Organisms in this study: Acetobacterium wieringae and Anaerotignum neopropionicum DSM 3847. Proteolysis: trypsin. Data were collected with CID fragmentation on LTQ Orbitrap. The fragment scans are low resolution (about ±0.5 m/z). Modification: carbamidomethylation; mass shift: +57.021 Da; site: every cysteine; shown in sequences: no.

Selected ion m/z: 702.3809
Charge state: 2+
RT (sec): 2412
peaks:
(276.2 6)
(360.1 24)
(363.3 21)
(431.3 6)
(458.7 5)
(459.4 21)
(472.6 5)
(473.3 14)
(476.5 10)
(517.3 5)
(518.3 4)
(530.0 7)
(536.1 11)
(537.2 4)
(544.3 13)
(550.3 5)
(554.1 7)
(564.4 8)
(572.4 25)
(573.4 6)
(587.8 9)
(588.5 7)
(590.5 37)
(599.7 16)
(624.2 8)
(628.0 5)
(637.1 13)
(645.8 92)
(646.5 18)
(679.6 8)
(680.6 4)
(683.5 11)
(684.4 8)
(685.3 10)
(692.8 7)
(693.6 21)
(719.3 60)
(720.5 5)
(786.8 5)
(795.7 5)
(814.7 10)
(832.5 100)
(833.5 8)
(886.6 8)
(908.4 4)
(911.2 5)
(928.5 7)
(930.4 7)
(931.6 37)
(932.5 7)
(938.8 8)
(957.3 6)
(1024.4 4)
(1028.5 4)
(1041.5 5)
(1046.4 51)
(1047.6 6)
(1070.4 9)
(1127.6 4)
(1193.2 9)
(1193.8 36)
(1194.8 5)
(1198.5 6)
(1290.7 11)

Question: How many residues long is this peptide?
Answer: Peptide length = 12 residues.

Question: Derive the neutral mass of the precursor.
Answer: It comes to 1402.747 Da, via (m/z − 1.00728) × 2.

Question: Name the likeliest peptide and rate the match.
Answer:
- IPFDVLENISTR	99%

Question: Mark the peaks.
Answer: 276.2 [y2], 363.3 [y3], 476.5 [y4], 590.5 [y5], 719.3 [y6], 360.1 [y6 2+], 832.5 [y7], 931.6 [y8], 1046.4 [y9], 1193.8 [y10], 1290.7 [y11], 645.8 [y11 2+], 473.3 [b4], 572.4 [b5], 685.3 [b6], 814.7 [b7], 928.5 [b8], 1041.5 [b9], 459.4 [y4-NH3], 1028.5 [y9-H2O], 637.1 [y11-H2O 2+], 544.3 [a5], 693.6 [prec-H2O 2+], 833.5 [y7 13C], 932.5 [y8 13C], 1047.6 [y9 13C], 1194.8 [y10 13C]

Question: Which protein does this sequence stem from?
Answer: GMP synthase [glutamine-hydrolyzing] (guaA, A0A5D0WKJ9, Acetobacterium wieringae), residues 477 to 488.